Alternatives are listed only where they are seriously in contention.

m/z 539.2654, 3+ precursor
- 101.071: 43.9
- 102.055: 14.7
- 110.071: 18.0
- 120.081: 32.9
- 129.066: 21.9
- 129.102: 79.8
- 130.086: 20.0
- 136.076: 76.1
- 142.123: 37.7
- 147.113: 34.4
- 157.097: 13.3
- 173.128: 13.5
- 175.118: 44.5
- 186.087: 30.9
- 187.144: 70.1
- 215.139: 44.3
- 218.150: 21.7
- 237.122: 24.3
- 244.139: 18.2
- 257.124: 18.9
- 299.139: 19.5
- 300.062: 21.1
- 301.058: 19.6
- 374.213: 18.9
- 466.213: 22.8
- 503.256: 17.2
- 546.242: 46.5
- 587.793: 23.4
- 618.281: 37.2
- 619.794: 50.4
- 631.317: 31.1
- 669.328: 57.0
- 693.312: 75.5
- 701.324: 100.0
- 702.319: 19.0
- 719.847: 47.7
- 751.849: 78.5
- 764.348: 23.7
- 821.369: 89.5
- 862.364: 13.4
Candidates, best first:
#1 ITYYQDRPDVM(+15.99)AK	secure, 99%
Modifications: oxidation on M11 | Formula: C71H110N18O23S | Precursor error: +2.0 ppm | Share of listed intensity explained: 50% | Backbone bonds with an ion: 6 of 12 | Organism: Marchantia polymorpha | Measured neutral mass: 1614.774 Da
Marked peaks: 101.071 (immonium Q), 129.102 (y1-H2O), 130.086 (y1-NH3), 136.076 (immonium Y), 147.113 (y1), 187.144 (a2), 215.139 (b2), 218.150 (y2), 587.793 (y10-CH4SO^2+), 619.794 (y10^2+), 669.328 (b5), 701.324 (y11^2+), 719.847 (y12-CH4SO^2+), 751.849 (y12^2+)

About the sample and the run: The sample was sourced from Marchantia polymorpha. The sample: run type: fraction series; material: thallus with rhizoids; pooled conditions: Tak-1, Tak-2, Mpfer-1, Mpmri-1; extract: strong cation exchange fractionation; fraction: SCX fraction 8. The peptides come from proteins digested with trypsin. Instrument = Q Exactive Plus; fragmentation = HCD.